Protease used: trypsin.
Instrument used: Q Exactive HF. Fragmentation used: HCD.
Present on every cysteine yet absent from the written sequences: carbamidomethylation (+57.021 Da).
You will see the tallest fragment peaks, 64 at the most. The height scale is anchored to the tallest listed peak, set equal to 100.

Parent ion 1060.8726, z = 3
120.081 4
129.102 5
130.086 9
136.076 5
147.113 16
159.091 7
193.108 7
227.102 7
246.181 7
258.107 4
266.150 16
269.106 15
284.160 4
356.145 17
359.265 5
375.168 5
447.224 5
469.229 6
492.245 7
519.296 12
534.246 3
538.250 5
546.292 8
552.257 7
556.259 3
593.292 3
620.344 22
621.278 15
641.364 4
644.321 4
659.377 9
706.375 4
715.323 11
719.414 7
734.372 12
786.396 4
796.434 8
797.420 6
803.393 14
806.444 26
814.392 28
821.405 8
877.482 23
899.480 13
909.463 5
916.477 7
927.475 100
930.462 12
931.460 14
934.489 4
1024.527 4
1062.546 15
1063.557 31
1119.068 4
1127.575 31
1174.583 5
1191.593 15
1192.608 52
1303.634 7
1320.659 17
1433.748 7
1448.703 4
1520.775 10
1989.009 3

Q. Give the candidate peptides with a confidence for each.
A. HMPSVYVLPPAPEELSLQEWASVTCLVK, probability 0.99

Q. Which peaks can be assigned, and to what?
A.
147.113	y1
246.181	y2
359.265	y3
519.296	y4
620.344	y5
719.414	y6
806.444	y7
877.482	y8
1063.557	y9
1320.659	y11
1433.748	y12
1520.775	y13
1127.575	y20²⁺
269.106	b2
227.102	b4²⁺
552.257	b5
715.323	b6
814.392	b7
927.475	b8
1024.527	b9
1192.608	b11
1989.009	b18
129.102	y1-H2O
130.086	y1-NH3
1174.583	y10-H2O
1303.634	y11-NH3
1119.068	y20-NH3²⁺
534.246	b5-H2O
909.463	b8-H2O
786.396	a7
899.480	a8
258.107	internal QE
266.150	internal PPA
284.160	internal PSV
356.145	internal PEE
375.168	internal TCL
447.224	internal PSVY
469.229	internal PEEL
492.245	internal PPAPE
546.292	internal PSVYV
556.259	internal PEELS
659.377	internal PSVYVL
136.076	imm. Y
159.091	imm. W

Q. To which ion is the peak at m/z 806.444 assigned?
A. The peak at m/z 806.444 belongs to y7, i.e. the last 7 residues (SVTCLVK), charge 1+.